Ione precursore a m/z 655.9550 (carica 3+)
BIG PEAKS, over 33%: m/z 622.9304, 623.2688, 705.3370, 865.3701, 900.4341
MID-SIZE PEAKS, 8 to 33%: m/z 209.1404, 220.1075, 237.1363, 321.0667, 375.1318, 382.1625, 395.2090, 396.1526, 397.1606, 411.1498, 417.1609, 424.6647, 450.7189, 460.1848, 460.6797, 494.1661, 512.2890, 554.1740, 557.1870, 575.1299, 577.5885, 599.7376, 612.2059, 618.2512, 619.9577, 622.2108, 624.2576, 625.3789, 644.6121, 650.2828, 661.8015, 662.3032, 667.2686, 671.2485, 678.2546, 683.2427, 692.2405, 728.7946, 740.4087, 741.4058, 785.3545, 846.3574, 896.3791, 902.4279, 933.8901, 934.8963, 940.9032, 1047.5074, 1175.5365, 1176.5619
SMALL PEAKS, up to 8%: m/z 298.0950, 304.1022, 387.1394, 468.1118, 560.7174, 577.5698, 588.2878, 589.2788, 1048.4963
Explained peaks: 512.2890 [y4]; 625.3789 [y5 +L]; 740.4087 [y6 +D]; 900.4341 [y7 +C[+57.0215]]; 450.7189 [y7++]; 1047.5074 [y8 +F]; 588.2878 [y10++ +GA]; 705.3370 [y12++ +PH]; 785.3545 [y13++ +C[+57.0215]]; 865.3701 [y14++ +C[+57.0215]]; 933.8901 [y15++ +H]; 622.9304 [y15+++]; 237.1363 [b2 +VH]; 397.1606 [b3 +C[+57.0215]]; 557.1870 [b4 +C[+57.0215]]; 396.1526 [b6++ +PH]; 424.6647 [b7++ +G]; 460.1848 [b8++ +A]; 671.2485 [b11++ +FC[+57.0215]D]; 896.3791 [b15++]; 395.2090 [y3-H2O]; 209.1404 [a2]; 650.2828 [precursor-NH3+++]; 298.0950 [internal-HC[+57.0215]]; 321.0667 [internal-C[+57.0215]C[+57.0215]]; 494.1661 [internal-AFC[+57.0215]D]; 623.2688 [y15+++ isotope]
Call: VHC[+57.0215]C[+57.0215]PHGAFC[+57.0215]DLVHTR, probability 99%
Formula: C82H124N28O23S3 | Theoretical neutral mass: 1964.8556 Da | Error: -6.3 ppm | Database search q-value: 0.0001 | Protein: Progranulin (GRN, P28799) | Location: 162-177 | Protein's organism: Homo sapiens | Measured neutral mass: 1964.843 Da

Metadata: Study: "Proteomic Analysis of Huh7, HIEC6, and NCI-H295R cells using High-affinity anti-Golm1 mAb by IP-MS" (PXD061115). Origin (species): Homo sapiens. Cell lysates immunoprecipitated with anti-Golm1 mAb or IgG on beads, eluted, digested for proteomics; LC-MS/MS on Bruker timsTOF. The sample: strain: NCI-H295R; treatment: control IgG pull-down; extract: immunoprecipitation. Protein cleavage by trypsin. What were the spectra measured on? Bruker Daltonics timsTOF series.